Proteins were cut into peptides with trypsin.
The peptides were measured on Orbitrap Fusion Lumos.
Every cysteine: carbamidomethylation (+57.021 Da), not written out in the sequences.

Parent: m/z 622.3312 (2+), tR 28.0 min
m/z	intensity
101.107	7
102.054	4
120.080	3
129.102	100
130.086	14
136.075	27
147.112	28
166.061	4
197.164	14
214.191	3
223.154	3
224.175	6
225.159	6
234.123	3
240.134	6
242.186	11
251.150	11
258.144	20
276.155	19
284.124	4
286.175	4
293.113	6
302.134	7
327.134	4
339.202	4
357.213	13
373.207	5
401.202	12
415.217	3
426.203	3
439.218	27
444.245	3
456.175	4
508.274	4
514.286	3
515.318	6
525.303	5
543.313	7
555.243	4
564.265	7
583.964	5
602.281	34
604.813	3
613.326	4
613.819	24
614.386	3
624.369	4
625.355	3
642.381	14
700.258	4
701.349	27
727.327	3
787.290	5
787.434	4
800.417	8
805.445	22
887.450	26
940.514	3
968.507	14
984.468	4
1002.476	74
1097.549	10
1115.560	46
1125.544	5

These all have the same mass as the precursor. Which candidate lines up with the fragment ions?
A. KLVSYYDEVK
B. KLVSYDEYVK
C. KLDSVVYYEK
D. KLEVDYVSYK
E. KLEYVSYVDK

Candidate C: KLDSVVYYEK.

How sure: 0.99
Annotated peaks: 101.107 a1, 102.054 Imm-E, 129.102 y1-H2O, 130.086 y1-NH3, 136.075 Imm-Y, 147.112 y1, 214.191 a2, 224.175 b2-H2O, 225.159 b2-NH3, 242.186 b2, 258.144 y2-H2O, 276.155 y2, 284.124 int DSV-H2O, 286.175 int SVV, 293.113 int YE, 302.134 int DSV, 327.134 int YY, 339.202 b3-H2O, 357.213 b3, 401.202 int DSVV, 415.217 int LDSV, 426.203 int VYY, 439.218 y3, 444.245 b4, 456.175 int YYE, 515.318 a5, 525.303 b5-H2O, 543.313 b5, 555.243 int VYYE, 602.281 y4, 613.326 precursor-H2O 2+, 613.819 precursor-NH3 2+, 614.386 a6, 624.369 b6-H2O, 625.355 b6-NH3, 642.381 b6, 701.349 y5, 787.434 b7-H2O, 800.417 y6, 805.445 b7, 887.450 y7, 940.514 a8, 968.507 b8, 984.468 y8-H2O, 1002.476 y8, 1097.549 b9, 1115.560 y9